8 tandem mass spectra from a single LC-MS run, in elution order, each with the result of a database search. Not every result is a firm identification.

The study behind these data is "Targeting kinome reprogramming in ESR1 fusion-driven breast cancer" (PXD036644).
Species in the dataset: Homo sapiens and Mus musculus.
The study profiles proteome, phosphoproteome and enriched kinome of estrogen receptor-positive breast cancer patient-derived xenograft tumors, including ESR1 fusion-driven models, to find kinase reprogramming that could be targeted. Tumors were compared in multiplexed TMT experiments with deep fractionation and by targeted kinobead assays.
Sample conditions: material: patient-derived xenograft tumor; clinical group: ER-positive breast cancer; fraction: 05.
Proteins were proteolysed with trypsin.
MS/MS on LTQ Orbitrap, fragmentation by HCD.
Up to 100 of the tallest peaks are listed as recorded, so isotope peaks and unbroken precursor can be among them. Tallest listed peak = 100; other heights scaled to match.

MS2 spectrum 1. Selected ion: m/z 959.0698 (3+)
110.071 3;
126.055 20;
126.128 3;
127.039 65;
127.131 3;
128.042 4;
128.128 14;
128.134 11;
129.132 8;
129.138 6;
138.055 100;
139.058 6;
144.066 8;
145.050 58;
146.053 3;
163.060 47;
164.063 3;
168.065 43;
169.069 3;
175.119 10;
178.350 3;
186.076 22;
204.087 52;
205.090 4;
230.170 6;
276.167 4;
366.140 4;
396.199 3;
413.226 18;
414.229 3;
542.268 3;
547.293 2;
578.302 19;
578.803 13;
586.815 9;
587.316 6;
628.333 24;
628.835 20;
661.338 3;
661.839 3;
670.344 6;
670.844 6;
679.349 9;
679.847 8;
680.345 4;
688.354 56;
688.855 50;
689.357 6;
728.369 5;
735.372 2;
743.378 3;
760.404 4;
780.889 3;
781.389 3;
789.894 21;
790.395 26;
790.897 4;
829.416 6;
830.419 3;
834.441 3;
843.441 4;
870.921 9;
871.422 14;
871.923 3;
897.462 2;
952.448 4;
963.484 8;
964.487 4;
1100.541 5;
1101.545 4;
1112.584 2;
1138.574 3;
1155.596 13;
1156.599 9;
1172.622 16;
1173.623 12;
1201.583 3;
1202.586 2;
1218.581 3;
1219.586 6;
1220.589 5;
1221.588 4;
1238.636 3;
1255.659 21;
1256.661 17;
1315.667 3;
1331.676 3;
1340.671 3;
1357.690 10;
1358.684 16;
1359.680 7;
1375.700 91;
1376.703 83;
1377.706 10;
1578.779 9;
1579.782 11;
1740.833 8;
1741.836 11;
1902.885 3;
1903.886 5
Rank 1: (+229.16)-N(+1702.58)TSVEHTR
Conf.: strong
Mods: a TMT 6/10/11-plex tag on the N-terminus and an N-glycan of composition HexNAc2Hex8 on N1 | Elemental formula: C109[13C]4H188N17[15N]O67 | Cleavages seen: 6 of 7 | Taxon: Homo sapiens | Neutral mass: 2874.188 Da
Fragment ions:
oxonium HexNAc fragment	138.055
Y1	1375.700
Y1 isotope	1376.703
Y1++	688.354
oxonium HexNAc	204.087
Y1++ isotope	688.855
oxonium HexNAc-2H2O	168.065
Y2++ isotope	790.395
oxonium HexNAc-H2O	186.076
Y2++	789.894
y3	413.226
Y0	1172.622
Y3++ isotope	871.422
reporter	128.128
Y0 isotope	1173.623
reporter	128.134
Y2 isotope	1579.782
Y3 isotope	1741.836
Y1 2nd isotope	1377.706
y1	175.119
Y2	1578.779
Y3++	870.921
Y0++	586.815
oxonium HexNAc fragment	144.066
Y3	1740.833
reporter	129.132
reporter	129.138
y7	829.416
oxonium HexNAc fragment isotope	139.058
Y0++ isotope	587.316
Y1++ 2nd isotope	689.357
whole tag	230.170
y6	728.369
Y4 isotope	1903.886
Y2++ 2nd isotope	790.897
oxonium HexHexNAc	366.140
b5	760.404
oxonium HexNAc isotope	205.090
y2	276.167
reporter	127.131
y4	542.268
y3 isotope	414.229
b5-NH3	743.378
y3-NH3	396.199
Y4	1902.885
Imm-H	110.071
oxonium HexNAc-2H2O isotope	169.069
Y3++ 2nd isotope	871.923
y7 isotope	830.419
reporter	126.128
b6	897.462

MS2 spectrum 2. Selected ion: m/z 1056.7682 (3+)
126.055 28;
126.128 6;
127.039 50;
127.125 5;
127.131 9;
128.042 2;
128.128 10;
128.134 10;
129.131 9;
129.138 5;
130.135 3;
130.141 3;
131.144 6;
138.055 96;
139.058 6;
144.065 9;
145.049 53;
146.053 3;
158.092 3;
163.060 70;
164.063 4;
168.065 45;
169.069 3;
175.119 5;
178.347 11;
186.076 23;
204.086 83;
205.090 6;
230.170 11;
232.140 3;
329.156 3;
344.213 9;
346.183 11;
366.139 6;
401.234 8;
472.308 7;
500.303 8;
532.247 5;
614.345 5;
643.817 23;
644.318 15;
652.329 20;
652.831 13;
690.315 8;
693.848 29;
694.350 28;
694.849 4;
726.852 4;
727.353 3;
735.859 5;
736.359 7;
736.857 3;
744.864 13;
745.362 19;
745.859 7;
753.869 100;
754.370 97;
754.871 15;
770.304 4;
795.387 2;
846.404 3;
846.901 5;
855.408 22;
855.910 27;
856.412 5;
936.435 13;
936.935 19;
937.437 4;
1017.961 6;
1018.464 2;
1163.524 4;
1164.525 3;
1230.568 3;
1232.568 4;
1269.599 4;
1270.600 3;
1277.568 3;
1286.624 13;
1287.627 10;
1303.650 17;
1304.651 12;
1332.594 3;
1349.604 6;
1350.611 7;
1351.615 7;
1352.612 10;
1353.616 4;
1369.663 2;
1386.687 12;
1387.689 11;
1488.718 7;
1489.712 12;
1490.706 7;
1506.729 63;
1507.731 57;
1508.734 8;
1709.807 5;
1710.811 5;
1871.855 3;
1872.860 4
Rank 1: (+229.16)-NGVN(+1864.63)GTGENGR
Conf.: strong
Mods: a TMT 6/10/11-plex tag on the N-terminus and an N-glycan of composition HexNAc2Hex9 on N4 | Elemental formula: C118[13C]4H203N20[15N]O75 | Cleavages seen: 8 of 10 | Neutral mass: 3167.283 Da
Fragment ions:
Y1++	753.869
Y1++ isotope	754.370
oxonium HexNAc fragment	138.055
oxonium HexNAc	204.086
Y1	1506.729
Y1 isotope	1507.731
oxonium HexNAc-2H2O	168.065
Y2++ isotope	855.910
oxonium HexNAc-H2O	186.076
Y2++	855.408
Y0++	652.329
Y3++ isotope	936.935
Y0	1303.650
Y1++ 2nd isotope	754.871
Y3++	936.435
Y0++ isotope	652.831
Y0 isotope	1304.651
whole tag	230.170
y3	346.183
reporter	128.128
reporter	128.134
reporter	127.131
reporter	129.131
b1	344.213
oxonium HexNAc fragment	144.065
y7	690.315
b3	500.303
Y1 2nd isotope	1508.734
b2	401.234
a3	472.308
oxonium HexNAc isotope	205.090
oxonium HexHexNAc	366.139
reporter	126.128
reporter	131.144
oxonium HexNAc fragment isotope	139.058
y1	175.119
y5	532.247
Y2++ 2nd isotope	856.412
b4	614.345
reporter	129.138
reporter	127.125
Y2 isotope	1710.811
Y2	1709.807
Y3 isotope	1872.860
Y3++ 2nd isotope	937.437
Y3	1871.855
oxonium HexNAc-2H2O isotope	169.069
reporter	130.141
y1-NH3	158.092
reporter	130.135
y3-NH3	329.156
y2	232.140

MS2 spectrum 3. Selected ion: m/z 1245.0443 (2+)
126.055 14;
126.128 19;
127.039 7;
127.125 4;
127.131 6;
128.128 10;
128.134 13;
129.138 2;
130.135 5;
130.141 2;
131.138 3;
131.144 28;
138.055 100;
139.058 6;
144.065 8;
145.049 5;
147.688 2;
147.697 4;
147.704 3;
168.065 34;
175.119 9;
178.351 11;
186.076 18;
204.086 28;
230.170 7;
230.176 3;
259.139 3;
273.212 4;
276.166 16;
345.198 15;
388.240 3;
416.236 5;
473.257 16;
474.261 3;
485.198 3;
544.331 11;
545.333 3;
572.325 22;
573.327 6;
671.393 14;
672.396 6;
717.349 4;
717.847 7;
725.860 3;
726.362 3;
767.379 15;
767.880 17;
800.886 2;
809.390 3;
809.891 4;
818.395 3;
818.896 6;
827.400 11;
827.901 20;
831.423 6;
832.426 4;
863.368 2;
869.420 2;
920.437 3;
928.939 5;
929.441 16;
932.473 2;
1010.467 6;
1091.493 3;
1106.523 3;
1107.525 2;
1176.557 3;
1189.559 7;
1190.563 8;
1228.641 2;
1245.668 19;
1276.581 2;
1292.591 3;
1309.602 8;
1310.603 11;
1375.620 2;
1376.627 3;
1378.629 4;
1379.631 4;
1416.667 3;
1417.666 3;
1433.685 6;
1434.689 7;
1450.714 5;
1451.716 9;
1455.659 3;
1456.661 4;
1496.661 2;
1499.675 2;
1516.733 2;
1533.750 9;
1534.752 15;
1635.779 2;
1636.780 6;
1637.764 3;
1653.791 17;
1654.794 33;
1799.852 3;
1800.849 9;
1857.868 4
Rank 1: (+229.16)-DAGVVC(+57.02)TN(+1038.38)ETR
Conf.: strong
Mods: a TMT 6/10/11-plex tag on the N-terminus, carbamidomethylation on C6 and an N-glycan of composition HexNAc2Hex3Fuc1 on N8 | Elemental formula: C95[13C]4H166N19[15N]O51S | Cleavages seen: 9 of 10 | Taxon: Homo sapiens | Neutral mass: 2488.074 Da
Fragment ions:
oxonium HexNAc fragment	138.055
oxonium HexNAc-2H2O	168.065
Y1 isotope	1654.794
reporter	131.144
oxonium HexNAc	204.086
b4	572.325
Y1++ isotope	827.901
reporter	126.128
oxonium HexNAc-H2O	186.076
Y1	1653.791
y2	276.166
b3	473.257
b1	345.198
b5	671.393
reporter	128.134
a4	544.331
Y1++	827.400
reporter	128.128
y1	175.119
oxonium HexNAc fragment	144.065
whole tag	230.170
oxonium HexNAc fragment isotope	139.058
reporter	127.131
b4 isotope	573.327
b6	831.423
b5 isotope	672.396
b2	416.236
Y2++	928.939
Y0	1450.714
reporter	130.135
reporter	127.125
b6 isotope	832.426
Y0++ isotope	726.362
a2	388.240
Y1+Fuc	1799.852
y2-NH3	259.139
Y0++	725.860
a4 isotope	545.333
b3 isotope	474.261
reporter	131.138
y10	1106.523
reporter	130.141
y10 isotope	1107.525
reporter	129.138
b7	932.473

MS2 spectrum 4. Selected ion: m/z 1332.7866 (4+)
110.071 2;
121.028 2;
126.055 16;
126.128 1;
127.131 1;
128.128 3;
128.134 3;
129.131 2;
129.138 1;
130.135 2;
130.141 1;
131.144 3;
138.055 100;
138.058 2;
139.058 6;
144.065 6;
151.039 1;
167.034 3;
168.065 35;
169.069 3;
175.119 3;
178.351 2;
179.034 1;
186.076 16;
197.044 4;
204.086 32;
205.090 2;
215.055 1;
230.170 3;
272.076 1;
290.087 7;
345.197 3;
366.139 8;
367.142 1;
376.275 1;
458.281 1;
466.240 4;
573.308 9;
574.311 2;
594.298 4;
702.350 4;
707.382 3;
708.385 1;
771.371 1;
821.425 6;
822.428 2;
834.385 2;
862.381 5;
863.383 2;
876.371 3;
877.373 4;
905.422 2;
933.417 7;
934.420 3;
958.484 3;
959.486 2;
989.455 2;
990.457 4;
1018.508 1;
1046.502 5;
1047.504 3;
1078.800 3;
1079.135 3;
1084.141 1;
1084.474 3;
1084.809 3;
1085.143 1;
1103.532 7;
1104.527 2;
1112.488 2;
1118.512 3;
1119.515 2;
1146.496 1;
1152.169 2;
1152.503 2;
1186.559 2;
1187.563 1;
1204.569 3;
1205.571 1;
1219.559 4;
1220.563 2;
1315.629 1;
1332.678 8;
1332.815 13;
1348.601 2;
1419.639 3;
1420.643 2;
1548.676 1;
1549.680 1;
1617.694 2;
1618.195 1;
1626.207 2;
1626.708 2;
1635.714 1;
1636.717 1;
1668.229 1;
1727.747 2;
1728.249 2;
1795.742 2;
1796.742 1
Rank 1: no reliable match
Neutral mass: 5327.117 Da

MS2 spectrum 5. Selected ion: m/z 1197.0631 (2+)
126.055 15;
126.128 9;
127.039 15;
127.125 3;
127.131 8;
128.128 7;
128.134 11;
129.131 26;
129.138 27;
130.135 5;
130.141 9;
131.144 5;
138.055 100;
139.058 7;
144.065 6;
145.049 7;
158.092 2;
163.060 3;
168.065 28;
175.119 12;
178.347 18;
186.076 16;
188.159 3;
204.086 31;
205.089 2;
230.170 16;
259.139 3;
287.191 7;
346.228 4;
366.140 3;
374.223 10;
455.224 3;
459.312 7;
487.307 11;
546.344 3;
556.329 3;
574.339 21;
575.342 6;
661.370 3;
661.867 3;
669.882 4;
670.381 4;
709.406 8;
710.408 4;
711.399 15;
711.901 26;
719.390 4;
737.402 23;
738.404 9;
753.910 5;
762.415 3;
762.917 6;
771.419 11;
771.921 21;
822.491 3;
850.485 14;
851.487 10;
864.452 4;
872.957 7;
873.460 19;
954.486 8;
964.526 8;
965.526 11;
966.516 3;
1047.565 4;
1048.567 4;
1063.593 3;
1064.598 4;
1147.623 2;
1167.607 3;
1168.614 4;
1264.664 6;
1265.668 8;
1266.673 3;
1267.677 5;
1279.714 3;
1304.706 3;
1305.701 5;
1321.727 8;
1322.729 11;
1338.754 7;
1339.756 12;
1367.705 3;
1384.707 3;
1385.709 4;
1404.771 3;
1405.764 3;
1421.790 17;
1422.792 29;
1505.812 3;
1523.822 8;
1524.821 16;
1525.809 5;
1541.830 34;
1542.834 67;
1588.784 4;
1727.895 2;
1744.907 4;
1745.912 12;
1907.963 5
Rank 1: (+229.16)-GSLSYLN(+1054.37)VTR
Conf.: strong
Mods: a TMT 6/10/11-plex tag on the N-terminus and an N-glycan of composition HexNAc2Hex4 on N7 | Elemental formula: C96[13C]4H166N17[15N]O48 | Cleavages seen: 9 of 9 | Taxon: Homo sapiens | Neutral mass: 2392.112 Da
Fragment ions:
oxonium HexNAc fragment	138.055
Y1	1541.830
oxonium HexNAc	204.086
oxonium HexNAc-2H2O	168.065
reporter	129.138
reporter	129.131
b5	737.402
b4	574.339
oxonium HexNAc-H2O	186.076
whole tag	230.170
b6	850.485
Y0 isotope	1339.756
y1	175.119
Y1++	771.419
reporter	128.134
b3	487.307
b2	374.223
b6 isotope	851.487
reporter	126.128
reporter	130.141
b5 isotope	738.404
b7	964.526
a5	709.406
reporter	127.131
Y0	1338.754
Y2++	872.957
reporter	128.128
a3	459.312
oxonium HexNAc fragment isotope	139.058
b1	287.191
b4 isotope	575.342
oxonium HexNAc fragment	144.065
reporter	130.135
reporter	131.144
Y0++ isotope	670.381
a2	346.228
Y0++	669.882
a5 isotope	710.408
Y2	1744.907
b5-H2O	719.390
y2-NH3	259.139
reporter	127.125
a6	822.491
b4-H2O	556.329
a4	546.344
oxonium HexHexNAc	366.140
b8	1063.593
b9-NH3	1147.623
oxonium HexNAc isotope	205.089
y1-NH3	158.092

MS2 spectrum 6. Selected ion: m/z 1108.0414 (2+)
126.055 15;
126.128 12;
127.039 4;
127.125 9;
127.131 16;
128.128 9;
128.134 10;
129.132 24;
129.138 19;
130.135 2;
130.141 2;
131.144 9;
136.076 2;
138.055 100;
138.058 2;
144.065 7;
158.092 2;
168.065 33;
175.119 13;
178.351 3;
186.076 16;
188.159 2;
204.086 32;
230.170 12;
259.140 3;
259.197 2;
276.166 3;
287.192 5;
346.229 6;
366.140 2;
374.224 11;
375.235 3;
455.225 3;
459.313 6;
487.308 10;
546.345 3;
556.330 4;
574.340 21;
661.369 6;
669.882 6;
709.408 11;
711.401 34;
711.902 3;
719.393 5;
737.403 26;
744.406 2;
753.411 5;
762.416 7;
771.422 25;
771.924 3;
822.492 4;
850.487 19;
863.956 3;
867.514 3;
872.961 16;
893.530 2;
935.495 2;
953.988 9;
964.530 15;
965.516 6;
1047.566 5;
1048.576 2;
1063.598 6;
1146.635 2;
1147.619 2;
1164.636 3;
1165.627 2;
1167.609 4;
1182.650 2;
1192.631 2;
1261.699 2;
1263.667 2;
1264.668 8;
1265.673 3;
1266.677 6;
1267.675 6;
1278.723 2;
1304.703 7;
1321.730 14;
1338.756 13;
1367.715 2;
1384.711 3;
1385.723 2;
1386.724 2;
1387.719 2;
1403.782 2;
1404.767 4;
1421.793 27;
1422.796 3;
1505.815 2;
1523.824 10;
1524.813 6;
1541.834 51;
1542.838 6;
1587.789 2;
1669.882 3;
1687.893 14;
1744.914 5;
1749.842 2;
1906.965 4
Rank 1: (+229.16)-GSLSYLN(+876.32)VTR
Conf.: strong
Mods: a TMT 6/10/11-plex tag on the N-terminus and an N-glycan of composition HexNAc2Hex2Fuc1 on N7 | Elemental formula: C90[13C]4H156N17[15N]O42 | Cleavages seen: 9 of 9 | Taxon: Homo sapiens | Neutral mass: 2214.068 Da
Fragment ions:
oxonium HexNAc fragment	138.055
Y1	1541.834
oxonium HexNAc-2H2O	168.065
oxonium HexNAc	204.086
b5	737.403
Y1++	771.422
reporter	129.132
b4	574.340
b6	850.487
reporter	129.138
Y2++	872.961
oxonium HexNAc-H2O	186.076
reporter	127.131
b7	964.530
Y1+Fuc	1687.893
y1	175.119
Y0	1338.756
reporter	126.128
whole tag	230.170
a5	709.408
b2	374.224
b3	487.308
reporter	128.134
Y3++	953.988
reporter	128.128
reporter	127.125
reporter	131.144
oxonium HexNAc fragment	144.065
a3	459.313
Y0++	669.882
b8	1063.598
Y1 isotope	1542.838
a2	346.229
b1	287.192
b5-H2O	719.393
Y2	1744.914
a6	822.492
Y3	1906.965
b4-H2O	556.330
y2-NH3	259.140
b9	1164.636
a4	546.345
y2	276.166
y3	375.235
Y1++ isotope	771.924
b9-H2O	1146.635
reporter	130.141
oxonium HexHexNAc	366.140
y1-NH3	158.092
a1	259.197
Imm-Y	136.076
reporter	130.135
b9-NH3	1147.619

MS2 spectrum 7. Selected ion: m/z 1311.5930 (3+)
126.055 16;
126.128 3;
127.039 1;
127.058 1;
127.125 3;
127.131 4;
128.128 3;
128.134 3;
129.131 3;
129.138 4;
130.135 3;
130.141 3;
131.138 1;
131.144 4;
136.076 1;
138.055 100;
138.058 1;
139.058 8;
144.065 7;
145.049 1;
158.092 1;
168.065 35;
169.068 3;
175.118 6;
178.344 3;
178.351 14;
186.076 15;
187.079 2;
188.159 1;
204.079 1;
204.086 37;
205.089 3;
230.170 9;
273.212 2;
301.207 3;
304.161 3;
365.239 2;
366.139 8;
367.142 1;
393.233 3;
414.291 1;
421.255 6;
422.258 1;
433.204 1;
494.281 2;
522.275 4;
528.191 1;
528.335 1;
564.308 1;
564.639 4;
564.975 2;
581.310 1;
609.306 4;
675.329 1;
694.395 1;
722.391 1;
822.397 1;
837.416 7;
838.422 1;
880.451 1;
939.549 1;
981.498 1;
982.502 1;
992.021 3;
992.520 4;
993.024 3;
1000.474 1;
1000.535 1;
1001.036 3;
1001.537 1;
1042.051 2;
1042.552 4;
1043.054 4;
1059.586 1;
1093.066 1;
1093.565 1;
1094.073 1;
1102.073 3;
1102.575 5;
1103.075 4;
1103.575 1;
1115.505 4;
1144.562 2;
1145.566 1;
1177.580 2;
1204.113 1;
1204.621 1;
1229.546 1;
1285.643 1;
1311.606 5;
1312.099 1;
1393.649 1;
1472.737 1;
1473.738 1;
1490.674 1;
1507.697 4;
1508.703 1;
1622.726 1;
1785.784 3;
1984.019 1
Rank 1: (+229.16)-ALNGSALYTGSSLDFVR plus an N-glycan near 1931 Da; its composition is open, taking the precursor as the M+2 isotope peak
Conf.: strong
Neutral mass: 3931.757 Da
Fragment ions:
oxonium HexNAc fragment	138.055
oxonium HexNAc	204.086
oxonium HexNAc-2H2O	168.065
oxonium HexNAc-H2O	186.076
whole tag	230.170
oxonium HexNAc fragment isotope	139.058
oxonium HexHexNAc	366.139
oxonium HexNAc fragment	144.065
y1	175.118
y3	421.255
Y1++ isotope	1102.575
reporter	127.131
Y1++ 2nd isotope	1103.075
reporter	131.144
reporter	129.138
b1	301.207
reporter	128.128
reporter	129.131
reporter	130.141
reporter	128.134
reporter	126.128
oxonium HexNAc isotope	205.089
reporter	130.135
Y0++ isotope	1001.036
reporter	127.125
oxonium HexNAc-2H2O isotope	169.068
Y1++	1102.073
a1	273.212
oxonium HexNAc-H2O isotope	187.079
y10	1144.562
oxonium HexHexNAc isotope	367.142
reporter	131.138
y3 isotope	422.258
Y0++ 2nd isotope	1001.537
b2	414.291
oxonium Hex2HexNAc	528.191
y9	981.498
Y0++	1000.535
y10 isotope	1145.566
Y1++ 3rd isotope	1103.575
y9 isotope	982.502

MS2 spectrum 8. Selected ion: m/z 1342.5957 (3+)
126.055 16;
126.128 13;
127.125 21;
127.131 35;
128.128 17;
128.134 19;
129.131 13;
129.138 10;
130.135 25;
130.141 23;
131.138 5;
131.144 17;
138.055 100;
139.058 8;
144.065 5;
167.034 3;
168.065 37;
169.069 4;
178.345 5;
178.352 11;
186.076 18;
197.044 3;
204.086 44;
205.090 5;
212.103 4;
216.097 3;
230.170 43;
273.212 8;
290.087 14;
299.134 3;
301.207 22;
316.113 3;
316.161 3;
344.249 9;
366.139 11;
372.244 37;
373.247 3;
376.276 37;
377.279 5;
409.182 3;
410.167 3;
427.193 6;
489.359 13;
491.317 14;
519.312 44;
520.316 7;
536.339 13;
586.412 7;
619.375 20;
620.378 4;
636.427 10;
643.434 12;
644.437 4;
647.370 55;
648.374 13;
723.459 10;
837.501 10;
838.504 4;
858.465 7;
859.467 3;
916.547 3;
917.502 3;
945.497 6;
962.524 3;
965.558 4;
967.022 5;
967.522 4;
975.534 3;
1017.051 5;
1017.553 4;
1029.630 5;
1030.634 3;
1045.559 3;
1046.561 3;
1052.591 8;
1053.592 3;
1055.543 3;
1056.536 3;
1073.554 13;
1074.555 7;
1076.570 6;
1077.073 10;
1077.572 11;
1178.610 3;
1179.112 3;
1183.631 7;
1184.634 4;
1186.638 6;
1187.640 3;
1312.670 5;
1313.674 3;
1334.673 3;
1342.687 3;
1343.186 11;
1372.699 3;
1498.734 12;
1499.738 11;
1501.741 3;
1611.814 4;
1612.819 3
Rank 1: (+229.16)-N(+2074.71)STLC(+57.02)DLC(+57.02)IGPLK(+229.16) picked at isotope +2
Conf.: strong
Mods: a TMT 6/10/11-plex tag on the N-terminus, an N-glycan of composition HexNAc4Hex4NeuGc2 on N1, carbamidomethylation on C5, carbamidomethylation on C8 and a TMT 6/10/11-plex tag on K13 | Elemental formula: C156[13C]8H273N25[15N]2O83S2 | Cleavages seen: 6 of 12 | Neutral mass: 4024.765 Da (M+2 peak)
Fragment ions:
oxonium HexNAc fragment	138.055
oxonium HexNAc	204.086
whole tag	230.170
oxonium HexNAc-2H2O	168.065
y1	376.276
reporter	127.131
reporter	130.135
reporter	130.141
reporter	127.125
reporter	128.134
oxonium HexNAc-H2O	186.076
reporter	131.144
reporter	128.128
oxonium NeuGc-H2O	290.087
reporter	126.128
reporter	129.131
y2	489.359
y4	643.434
oxonium HexHexNAc	366.139
Y1++ 2nd isotope	1077.572
reporter	129.138
Y1++ isotope	1077.073
oxonium HexNAc fragment isotope	139.058
y3	586.412
Y1++	1076.570
reporter	131.138
oxonium HexNAc fragment	144.065
y7	1029.630
y1 isotope	377.279
oxonium HexNAc isotope	205.090
y4 isotope	644.437
oxonium HexNAc-2H2O isotope	169.069
y7 isotope	1030.634
y6	916.547